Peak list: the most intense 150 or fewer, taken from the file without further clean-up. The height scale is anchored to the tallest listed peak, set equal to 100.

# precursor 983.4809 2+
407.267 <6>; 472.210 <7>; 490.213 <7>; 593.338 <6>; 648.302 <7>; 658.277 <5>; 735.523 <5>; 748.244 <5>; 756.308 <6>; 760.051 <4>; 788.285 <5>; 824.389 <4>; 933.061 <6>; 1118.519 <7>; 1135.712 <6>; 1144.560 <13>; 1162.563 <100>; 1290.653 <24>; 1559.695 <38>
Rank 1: SLSDSWKPLEDDADLFK
Assignment confidence: fairly confident, 90%
Other contenders: n/a
PTMs: none; Elemental formula: C88H132N20O31; Calculated monoisotopic mass: 1964.9367 Da; Intensity explained: 79%; Bond coverage: 5 of 16; Measured neutral mass: 1964.947 Da; Order not shown by the fragments: S1-S5, P8-D12, A13-D14, L15-K17
Peak labels: 407.267 -> y3+, 472.210 -> b5-H2O+, 490.213 -> b5+, 593.338 -> y5+, 658.277 -> b6-H2O+, 1144.560 -> y10-H2O+, 1162.563 -> y10+, 1290.653 -> y11+, 1559.695 -> b14+

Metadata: The sample originates from Arabidopsis thaliana. Sample details: material: rosette leaf, StrepTactin affinity eluate. The protease here was trypsin. Instrument = Q Exactive.